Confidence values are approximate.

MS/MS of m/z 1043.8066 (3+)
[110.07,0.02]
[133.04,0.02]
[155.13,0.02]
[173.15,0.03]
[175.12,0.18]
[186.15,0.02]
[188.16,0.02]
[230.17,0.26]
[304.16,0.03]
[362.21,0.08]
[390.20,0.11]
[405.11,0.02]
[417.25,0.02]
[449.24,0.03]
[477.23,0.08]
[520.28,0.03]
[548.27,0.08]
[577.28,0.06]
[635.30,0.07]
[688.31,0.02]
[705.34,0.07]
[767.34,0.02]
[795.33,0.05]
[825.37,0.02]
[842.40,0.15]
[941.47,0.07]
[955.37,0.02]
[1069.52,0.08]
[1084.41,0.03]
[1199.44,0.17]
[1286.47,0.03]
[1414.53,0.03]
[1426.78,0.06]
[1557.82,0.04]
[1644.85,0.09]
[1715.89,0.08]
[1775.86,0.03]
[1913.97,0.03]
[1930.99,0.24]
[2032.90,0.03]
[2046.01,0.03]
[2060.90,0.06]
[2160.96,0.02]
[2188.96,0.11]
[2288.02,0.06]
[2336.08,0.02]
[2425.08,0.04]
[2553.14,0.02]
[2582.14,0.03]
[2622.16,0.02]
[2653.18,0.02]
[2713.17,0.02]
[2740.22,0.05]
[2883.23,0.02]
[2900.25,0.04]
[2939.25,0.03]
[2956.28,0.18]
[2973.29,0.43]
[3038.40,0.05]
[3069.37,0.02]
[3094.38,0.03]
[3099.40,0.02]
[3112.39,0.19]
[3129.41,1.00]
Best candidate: (tmt)-C(cam)SASC(cam)C(cam)EDSQASMK(tmt)QVHQC(cam)IER
How sure: 99%
Calculated monoisotopic mass: 3128.3972 Da; Explained intensity: 77%; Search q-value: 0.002; Species: Homo sapiens; Measured neutral mass: 3128.398 Da
What each peak is: {"imm H": 110.07, "imm C(cam)": 133.04, "y1": 175.12, "cleaved tag": 230.17, "y2": 304.16, "a1": 362.21, "b1": 390.20, "internal C(cam)ED": 405.11, "y3": 417.25, "a2": 449.24, "b2": 477.23, "a3": 520.28, "b3": 548.27, "y4": 577.28, "b4": 635.30, "y5-NH3": 688.31, "y5": 705.34, "a5": 767.34, "b5": 795.33, "y6-NH3": 825.37, "y6": 842.40, "y7": 941.47, "b6": 955.37, "y8": 1069.52, "b7": 1084.41, "b8": 1199.44, "b9": 1286.47, "b10": 1414.53, "y9": 1426.78, "y10": 1557.82, "y11": 1644.85, "y12": 1715.89, "y14-NH3": 1913.97, "y14": 1930.99, "a14": 2032.90, "y15": 2046.01, "b14": 2060.90, "a15": 2160.96, "b15": 2188.96, "b16": 2288.02, "b17": 2425.08, "b18": 2553.14, "y19": 2582.14, "y20": 2653.18, "b19": 2713.17, "y21": 2740.22, "precursor": 3129.41}

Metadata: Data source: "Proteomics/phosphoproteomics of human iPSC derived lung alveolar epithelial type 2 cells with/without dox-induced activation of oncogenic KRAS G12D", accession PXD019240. Origin (species): Homo sapiens. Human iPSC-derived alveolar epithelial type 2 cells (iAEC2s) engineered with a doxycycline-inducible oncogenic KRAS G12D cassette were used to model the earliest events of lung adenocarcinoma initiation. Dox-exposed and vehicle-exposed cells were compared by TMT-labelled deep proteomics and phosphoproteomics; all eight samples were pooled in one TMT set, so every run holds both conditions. Proteolysis: trypsin. The instrument in this experiment was Q Exactive HF-X. Note that fragments of known charge are reported as if singly charged.